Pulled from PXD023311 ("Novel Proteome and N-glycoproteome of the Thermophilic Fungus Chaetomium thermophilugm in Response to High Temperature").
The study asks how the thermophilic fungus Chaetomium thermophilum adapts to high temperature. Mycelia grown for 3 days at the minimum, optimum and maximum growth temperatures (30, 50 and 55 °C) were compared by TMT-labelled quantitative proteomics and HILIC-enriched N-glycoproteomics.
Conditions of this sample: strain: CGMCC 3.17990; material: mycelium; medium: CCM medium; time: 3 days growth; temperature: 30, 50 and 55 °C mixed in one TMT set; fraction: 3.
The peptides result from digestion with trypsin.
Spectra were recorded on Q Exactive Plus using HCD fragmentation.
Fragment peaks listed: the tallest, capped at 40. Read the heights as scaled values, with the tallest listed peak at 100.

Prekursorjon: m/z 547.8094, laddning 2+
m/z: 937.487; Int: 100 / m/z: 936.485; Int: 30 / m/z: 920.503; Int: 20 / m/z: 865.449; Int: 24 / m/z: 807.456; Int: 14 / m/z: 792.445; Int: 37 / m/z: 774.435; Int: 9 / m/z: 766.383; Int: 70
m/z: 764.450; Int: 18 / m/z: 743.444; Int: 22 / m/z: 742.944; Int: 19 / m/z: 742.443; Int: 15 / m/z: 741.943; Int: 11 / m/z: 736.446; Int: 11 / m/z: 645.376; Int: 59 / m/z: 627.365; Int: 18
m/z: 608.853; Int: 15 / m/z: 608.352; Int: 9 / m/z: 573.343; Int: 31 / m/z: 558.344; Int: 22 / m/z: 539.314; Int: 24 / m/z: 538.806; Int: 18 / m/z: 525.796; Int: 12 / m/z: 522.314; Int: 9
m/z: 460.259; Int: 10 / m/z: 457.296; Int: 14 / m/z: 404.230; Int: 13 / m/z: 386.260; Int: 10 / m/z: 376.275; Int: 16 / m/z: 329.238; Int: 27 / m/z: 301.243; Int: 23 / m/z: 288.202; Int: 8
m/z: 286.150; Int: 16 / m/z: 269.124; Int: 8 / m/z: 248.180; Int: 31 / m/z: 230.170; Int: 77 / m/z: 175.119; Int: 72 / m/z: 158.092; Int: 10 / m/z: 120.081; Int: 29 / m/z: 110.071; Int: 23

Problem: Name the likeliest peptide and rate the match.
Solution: (+229.16)-VGATSFQR (very high)

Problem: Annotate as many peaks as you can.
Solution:
120.081	imm(F)
158.092	y1-NH3
175.119	y1
230.170	whole tag
286.150	y2-NH3
301.243	a1
329.238	b1
386.260	b2
457.296	b3
538.806	prec-H2O^2+
558.344	b4
627.365	b5-H2O
645.376	b5
764.450	a6
766.383	y7
774.435	b6-H2O
792.445	b6
920.503	b7

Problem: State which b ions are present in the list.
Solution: b1, b2, b3, b4, b5, b6 and b7.

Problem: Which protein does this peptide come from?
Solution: NADPH:adrenodoxin oxidoreductase, mitochondrial (CTHT_0034180, G0S649, Chaetomium thermophilum), residues 287 to 294.

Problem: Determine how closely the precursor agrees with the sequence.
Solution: m/z calculated: 547.8114. Resulting error: -3.7 ppm.

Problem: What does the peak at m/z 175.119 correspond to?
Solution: The peak at m/z 175.119 is y1: the last residue (R), charge 1+.